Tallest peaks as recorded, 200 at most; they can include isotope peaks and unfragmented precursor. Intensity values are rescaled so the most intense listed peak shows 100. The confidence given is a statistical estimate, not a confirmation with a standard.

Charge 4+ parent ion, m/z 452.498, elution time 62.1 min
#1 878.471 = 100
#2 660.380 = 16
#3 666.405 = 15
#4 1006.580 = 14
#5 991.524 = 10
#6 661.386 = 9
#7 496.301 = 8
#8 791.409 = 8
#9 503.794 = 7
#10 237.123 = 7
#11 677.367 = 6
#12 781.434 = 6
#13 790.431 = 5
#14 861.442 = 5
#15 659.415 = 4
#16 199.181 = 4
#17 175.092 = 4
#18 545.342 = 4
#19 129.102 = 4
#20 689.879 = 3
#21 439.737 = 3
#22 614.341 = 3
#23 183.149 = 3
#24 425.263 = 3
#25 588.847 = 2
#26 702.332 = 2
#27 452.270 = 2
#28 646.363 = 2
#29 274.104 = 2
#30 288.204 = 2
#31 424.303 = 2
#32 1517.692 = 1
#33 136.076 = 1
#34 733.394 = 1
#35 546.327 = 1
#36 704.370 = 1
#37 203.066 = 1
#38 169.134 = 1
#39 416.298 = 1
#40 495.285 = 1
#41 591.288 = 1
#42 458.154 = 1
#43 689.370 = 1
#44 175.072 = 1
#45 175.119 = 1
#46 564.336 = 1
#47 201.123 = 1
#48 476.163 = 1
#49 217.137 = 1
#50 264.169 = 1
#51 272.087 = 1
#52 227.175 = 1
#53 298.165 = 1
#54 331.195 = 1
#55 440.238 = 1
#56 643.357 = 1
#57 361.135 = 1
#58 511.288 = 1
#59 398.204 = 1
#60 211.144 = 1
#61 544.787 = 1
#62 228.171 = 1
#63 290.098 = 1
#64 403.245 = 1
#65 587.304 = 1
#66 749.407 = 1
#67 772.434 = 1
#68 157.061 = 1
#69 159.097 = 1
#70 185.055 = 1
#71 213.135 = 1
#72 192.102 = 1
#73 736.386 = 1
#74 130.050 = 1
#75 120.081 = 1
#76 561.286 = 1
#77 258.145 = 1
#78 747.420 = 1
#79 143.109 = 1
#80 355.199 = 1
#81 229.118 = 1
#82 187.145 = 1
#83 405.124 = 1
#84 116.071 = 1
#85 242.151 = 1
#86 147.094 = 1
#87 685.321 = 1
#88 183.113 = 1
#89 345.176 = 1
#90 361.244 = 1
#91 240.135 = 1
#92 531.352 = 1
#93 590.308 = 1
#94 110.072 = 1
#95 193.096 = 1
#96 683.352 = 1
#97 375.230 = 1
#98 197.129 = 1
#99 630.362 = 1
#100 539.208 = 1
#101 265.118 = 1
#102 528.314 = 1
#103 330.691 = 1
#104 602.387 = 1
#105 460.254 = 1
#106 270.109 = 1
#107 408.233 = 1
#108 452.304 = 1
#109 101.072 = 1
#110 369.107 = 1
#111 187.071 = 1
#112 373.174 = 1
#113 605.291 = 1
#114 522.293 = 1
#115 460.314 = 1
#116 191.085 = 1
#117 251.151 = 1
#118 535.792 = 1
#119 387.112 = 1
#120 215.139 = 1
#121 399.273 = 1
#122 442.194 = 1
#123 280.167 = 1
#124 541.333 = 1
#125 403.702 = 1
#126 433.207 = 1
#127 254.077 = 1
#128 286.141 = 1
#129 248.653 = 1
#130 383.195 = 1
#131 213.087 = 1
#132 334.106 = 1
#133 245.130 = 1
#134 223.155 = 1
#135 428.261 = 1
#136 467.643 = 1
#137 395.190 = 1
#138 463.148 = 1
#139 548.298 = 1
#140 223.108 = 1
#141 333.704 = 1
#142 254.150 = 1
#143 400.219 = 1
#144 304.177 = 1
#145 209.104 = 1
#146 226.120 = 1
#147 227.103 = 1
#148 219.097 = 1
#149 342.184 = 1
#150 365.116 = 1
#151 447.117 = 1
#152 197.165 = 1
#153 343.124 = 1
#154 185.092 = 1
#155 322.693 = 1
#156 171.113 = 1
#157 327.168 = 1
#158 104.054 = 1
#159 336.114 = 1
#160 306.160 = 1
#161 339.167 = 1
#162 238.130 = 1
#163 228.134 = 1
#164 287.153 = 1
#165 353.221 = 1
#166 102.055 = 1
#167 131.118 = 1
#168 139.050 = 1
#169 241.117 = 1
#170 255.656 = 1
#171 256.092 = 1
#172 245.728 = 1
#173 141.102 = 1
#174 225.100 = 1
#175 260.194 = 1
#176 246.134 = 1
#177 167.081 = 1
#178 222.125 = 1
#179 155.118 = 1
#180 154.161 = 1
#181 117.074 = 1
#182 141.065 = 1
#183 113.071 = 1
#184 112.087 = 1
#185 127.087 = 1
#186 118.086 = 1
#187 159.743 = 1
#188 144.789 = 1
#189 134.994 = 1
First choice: LIDSSDAVKPDGIAHIR, firm
Modifications: none | Chemical formula: C78H131N23O26 | Intensity explained: 27% | Bond coverage: 13 of 16 | Source protein: Collagen alpha-3(VI) chain (Col6a3, E9PWQ3) | Location: 1437-1453 | Species: Mus musculus | Observed mass: 1805.963 Da | Residues whose order the peaks leave open: K9-P10, G12-I13
Peak assignments: [(666.405, "y6"), (1006.580, "y9"), (496.301, "y4"), (503.794, "y9 2+"), (781.434, "y7"), (199.181, "a2"), (689.879, "y13 2+"), (425.263, "y3"), (588.847, "y11 2+"), (702.332, "b7"), (646.363, "y12 2+"), (274.104, "int. SDA"), (288.204, "y2"), (733.394, "y14 2+"), (203.066, "int. DS"), (495.285, "y9-NH3 2+"), (591.288, "b12-NH3 2+"), (175.072, "int. SS"), (175.119, "y1"), (201.123, "int. ID-CO"), (272.087, "int. DSS-H2O"), (227.175, "b2"), (361.135, "int. SSDA"), (398.204, "int. KPDG"), (228.171, "int. VK"), (290.098, "int. DSS"), (157.061, "int. SS-H2O"), (185.055, "int. DS-H2O"), (213.135, "y3 2+"), (229.118, "int. ID"), (405.124, "int. DSSD"), (242.151, "int. GIA"), (110.072, "immonium H"), (683.352, "b14-NH3 2+"), (460.254, "y13 3+"), (270.109, "int. PDG"), (408.233, "y3-NH3"), (187.071, "int. DA"), (373.174, "int. SDAV"), (251.151, "int. HI"), (286.141, "int. DAV"), (248.653, "y4 2+"), (383.195, "int. PDGI"), (213.087, "int. PD"), (223.155, "int. HI-CO"), (333.704, "y6 2+"), (209.104, "int. AH"), (185.092, "int. PD-CO"), (171.113, "int. AV"), (256.092, "int. SDA-H2O"), (112.087, "immonium R-NH3")]

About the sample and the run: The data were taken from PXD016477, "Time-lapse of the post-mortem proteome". The analysed material came from Mus musculus. Experimental condition: strain: CBB6F1; material: mandible (dentary); genotype: wild type; treatment: post-mortem at 21 °C; time: 24 h post-mortem. Digestion enzyme: trypsin. Instrument | Q Exactive.